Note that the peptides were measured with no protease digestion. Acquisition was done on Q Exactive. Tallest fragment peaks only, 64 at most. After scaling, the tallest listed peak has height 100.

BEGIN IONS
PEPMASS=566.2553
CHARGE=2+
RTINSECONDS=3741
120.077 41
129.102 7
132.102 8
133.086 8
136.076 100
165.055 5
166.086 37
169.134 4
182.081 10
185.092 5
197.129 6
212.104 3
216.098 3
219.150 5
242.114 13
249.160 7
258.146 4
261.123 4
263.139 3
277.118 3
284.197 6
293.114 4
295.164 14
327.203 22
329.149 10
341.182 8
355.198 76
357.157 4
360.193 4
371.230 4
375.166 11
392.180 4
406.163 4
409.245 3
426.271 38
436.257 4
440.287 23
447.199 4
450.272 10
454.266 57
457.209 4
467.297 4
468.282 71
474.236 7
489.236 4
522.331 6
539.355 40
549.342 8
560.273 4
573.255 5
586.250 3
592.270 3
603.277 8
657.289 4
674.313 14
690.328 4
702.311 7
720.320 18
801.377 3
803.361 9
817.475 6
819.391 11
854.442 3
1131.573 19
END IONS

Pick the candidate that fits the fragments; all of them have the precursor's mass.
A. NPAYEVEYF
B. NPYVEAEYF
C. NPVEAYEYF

B. Tally of matched b and y ions: 5 for A, 8 for B and 5 for C.

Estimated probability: 0.99
Identified fragments: 136.076 (imm Y), 166.086 (y1), 674.313 (b6), 375.166 (b3), 329.149 (y2), 803.361 (b7), 603.277 (b5), 474.236 (b4), 392.180 (int(YVE)), 489.236 (int(PYVE)), 360.193 (int(PYV)), 357.157 (b3-H2O), 560.273 (int(PYVEA)), 657.289 (b6-NH3), 457.209 (b4-NH3), 212.104 (b2), 586.250 (b5-NH3)